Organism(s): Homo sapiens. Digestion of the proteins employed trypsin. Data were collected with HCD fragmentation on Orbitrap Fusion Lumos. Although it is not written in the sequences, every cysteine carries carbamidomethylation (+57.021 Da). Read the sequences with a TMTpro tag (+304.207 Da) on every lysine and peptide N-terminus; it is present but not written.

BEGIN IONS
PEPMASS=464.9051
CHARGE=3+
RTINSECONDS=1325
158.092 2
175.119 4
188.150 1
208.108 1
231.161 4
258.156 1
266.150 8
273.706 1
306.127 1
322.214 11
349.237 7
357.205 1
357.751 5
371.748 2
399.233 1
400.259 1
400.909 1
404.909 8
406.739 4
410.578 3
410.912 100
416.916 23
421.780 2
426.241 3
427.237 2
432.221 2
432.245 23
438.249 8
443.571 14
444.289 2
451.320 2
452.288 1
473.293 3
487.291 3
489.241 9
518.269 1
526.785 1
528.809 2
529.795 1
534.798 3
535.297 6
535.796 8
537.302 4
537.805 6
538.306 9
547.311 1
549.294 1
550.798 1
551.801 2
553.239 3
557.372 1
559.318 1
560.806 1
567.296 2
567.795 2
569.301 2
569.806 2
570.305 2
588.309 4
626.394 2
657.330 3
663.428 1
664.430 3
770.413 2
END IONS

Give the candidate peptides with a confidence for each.
RLS[+79.9663]VGSSM[+15.9949]R (secure, 99%)

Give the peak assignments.
158.092 (y_1-NH3+), 175.119 (y_1+), 231.161 (b_1++), 258.156 (y_2-CH4SO+), 322.214 (b_3-H3PO4++), 371.748 (b_4-H3PO4++), 400.259 (b_5-H3PO4++), 432.221 (y_4-CH4SO+), 432.245 (prec-H3PO4+++), 443.571 (prec-CH4SO+++), 487.291 (b_7-H3PO4++), 489.241 (y_5-CH4SO+), 553.239 (y_5+), 557.372 (b_2-NH3+), 560.806 (b_8-H3PO4++), 588.309 (y_6-CH4SO+)